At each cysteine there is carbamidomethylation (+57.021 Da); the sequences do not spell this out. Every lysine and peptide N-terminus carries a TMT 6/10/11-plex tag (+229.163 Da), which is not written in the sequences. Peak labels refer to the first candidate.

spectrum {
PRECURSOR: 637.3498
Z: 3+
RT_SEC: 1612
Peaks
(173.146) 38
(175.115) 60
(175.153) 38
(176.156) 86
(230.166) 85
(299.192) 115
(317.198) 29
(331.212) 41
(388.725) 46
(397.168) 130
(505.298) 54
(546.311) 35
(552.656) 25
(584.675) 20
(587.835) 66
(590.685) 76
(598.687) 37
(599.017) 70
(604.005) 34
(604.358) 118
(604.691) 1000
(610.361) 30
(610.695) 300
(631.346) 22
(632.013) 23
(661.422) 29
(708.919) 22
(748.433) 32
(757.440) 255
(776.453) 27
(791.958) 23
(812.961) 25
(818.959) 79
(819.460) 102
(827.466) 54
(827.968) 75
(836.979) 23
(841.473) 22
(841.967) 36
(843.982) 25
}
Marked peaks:
| m/z | ion |
|---|---|
| 604.691 | precursor-H3PO4+++ |
| 757.440 | y9++ |
| 397.168 | b1 |
| 505.298 | y9+++ |
| 388.725 | y4++ |
| 331.212 | y3++ |
| 748.433 | y9-H2O++ |
| 661.422 | y3 |
| 776.453 | y4 |
| 708.919 | y8++ |
| 631.346 | precursor-H2O+++ |
Proposed sequence: S[Phospho]PPKADDKER (90%)
Modified residues: phosphorylation on S1 | Formula: C71[13C]12H140N18[15N]3O27P | Calculated monoisotopic mass: 1909.0279 Da | Explained intensity: 49% | Cleavages seen: 4 of 9 | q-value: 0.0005 | Source protein: Peptidyl-prolyl cis-trans isomerase G (Ppig, A2AR02) | Residues: 288-297 | Protein's organism: Mus musculus

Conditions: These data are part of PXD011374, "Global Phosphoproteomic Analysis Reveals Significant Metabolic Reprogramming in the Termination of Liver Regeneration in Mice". The biological material was derived from Mus musculus. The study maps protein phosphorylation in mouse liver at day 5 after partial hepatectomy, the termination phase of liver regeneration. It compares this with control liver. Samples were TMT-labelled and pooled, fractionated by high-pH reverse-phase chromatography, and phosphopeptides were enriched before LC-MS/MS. Sample details: material: liver; extract: phosphopeptides (IMAC enrichment). Proteins were digested with trypsin. The fragmentation method was HCD, and the measurements were made on Q Exactive Plus.